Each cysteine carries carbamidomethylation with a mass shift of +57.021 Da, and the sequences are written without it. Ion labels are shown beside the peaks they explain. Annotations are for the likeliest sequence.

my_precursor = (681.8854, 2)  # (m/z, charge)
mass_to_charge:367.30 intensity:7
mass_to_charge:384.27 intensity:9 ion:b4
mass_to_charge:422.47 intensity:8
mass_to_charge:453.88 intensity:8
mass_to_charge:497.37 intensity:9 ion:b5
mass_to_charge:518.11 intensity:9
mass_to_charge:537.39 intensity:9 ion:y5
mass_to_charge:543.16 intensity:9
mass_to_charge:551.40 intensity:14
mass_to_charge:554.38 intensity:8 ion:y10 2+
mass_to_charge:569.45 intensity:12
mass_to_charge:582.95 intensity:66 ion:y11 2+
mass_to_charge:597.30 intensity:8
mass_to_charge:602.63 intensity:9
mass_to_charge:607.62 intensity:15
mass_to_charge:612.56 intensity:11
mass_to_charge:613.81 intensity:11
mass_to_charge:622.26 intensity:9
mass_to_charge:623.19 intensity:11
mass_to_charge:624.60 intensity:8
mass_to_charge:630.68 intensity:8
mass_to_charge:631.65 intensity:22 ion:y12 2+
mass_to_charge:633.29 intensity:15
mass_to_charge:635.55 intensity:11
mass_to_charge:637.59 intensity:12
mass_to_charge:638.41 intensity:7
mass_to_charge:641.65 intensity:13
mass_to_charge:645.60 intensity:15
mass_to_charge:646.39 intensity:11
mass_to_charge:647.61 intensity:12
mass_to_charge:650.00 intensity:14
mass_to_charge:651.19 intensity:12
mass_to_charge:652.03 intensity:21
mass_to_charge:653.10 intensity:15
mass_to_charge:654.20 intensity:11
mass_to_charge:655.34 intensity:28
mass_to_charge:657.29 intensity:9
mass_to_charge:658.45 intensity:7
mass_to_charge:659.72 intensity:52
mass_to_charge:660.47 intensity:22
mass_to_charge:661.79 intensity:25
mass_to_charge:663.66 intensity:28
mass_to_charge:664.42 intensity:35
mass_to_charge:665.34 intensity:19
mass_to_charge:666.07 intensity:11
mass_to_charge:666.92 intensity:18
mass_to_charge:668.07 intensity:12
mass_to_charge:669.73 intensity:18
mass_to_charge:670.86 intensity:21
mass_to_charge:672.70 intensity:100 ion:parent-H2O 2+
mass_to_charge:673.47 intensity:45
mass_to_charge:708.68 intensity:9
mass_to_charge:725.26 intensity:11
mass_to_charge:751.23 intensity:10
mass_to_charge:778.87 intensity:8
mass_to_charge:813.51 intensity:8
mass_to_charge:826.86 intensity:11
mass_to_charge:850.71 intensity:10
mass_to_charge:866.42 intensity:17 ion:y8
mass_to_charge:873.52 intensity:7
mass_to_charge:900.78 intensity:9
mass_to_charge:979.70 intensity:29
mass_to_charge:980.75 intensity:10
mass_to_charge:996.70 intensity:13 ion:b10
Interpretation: TPGKIDTLGIYGK
Posterior probability: 99%
Calculated monoisotopic mass: 1361.7555 Da
Share of listed intensity explained: 24%
Bonds covered: 7 of 12
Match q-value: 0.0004
Peptide ends: one end was not made by the enzyme
Order taken from the database: D6-L8, G9-I10, Y11-K13

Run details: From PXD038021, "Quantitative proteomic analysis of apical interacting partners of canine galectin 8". The sample was taken from Canis lupus familiaris. Experimental condition: treatment: GST-galectin 8 pull-down; extract: apical biotinylation and two-step affinity purification. Enzyme: trypsin. Instrument used: LTQ Orbitrap Elite. Fragmentation used: CID. Fragment masses are of low resolution, good to about 0.5 m/z.